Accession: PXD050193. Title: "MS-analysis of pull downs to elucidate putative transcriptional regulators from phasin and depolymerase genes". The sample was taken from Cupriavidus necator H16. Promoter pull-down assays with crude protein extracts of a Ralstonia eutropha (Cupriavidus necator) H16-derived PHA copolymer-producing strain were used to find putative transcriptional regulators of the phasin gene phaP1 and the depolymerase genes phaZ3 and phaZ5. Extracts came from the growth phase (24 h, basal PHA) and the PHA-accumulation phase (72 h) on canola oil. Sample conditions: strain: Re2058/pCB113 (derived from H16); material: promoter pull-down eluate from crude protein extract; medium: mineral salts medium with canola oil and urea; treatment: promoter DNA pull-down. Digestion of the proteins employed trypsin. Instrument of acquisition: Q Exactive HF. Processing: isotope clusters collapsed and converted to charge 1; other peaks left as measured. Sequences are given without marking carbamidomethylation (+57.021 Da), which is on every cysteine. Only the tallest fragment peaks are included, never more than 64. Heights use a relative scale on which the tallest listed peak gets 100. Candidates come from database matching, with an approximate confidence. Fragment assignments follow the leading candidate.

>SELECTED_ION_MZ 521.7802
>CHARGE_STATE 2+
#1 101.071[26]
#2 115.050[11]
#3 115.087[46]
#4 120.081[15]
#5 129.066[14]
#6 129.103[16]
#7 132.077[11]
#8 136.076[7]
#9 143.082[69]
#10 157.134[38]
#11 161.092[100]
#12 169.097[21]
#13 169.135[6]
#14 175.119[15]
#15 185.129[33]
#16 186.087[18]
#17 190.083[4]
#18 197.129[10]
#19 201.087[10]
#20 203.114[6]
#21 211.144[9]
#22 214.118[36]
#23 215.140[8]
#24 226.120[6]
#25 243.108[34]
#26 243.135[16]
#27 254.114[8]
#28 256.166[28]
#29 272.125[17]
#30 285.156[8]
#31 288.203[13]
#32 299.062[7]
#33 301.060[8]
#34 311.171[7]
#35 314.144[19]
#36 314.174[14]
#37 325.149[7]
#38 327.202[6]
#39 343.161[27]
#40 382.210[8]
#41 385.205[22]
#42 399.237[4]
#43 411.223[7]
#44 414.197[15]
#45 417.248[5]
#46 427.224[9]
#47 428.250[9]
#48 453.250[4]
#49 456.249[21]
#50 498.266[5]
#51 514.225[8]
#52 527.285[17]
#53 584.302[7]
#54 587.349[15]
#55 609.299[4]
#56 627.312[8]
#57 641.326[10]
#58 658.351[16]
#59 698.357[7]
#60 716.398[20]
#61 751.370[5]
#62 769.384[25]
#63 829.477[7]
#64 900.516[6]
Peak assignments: [(101.071, "imm(Q)"), (115.087, "a2"), (143.082, "b2"), (161.092, "y2"), (186.087, "AGG internal"), (243.108, "GGQ internal"), (254.114, "EAA-18 internal"), (256.166, "b3"), (272.125, "EAA internal"), (314.144, "AGGQ internal"), (314.174, "AIE internal"), (385.205, "b4"), (428.250, "a5"), (456.249, "b5"), (527.285, "b6"), (584.302, "b7"), (641.326, "b8"), (658.351, "y8"), (751.370, "b9-18"), (769.384, "b9")]
Sequences that fit:
* AAIEAAGGQIAA (0.99)
Formula: C44H75N13O16
Mass error: +0.4 ppm
Backbone bonds with an ion: 9 of 11
Taxon: Cupriavidus necator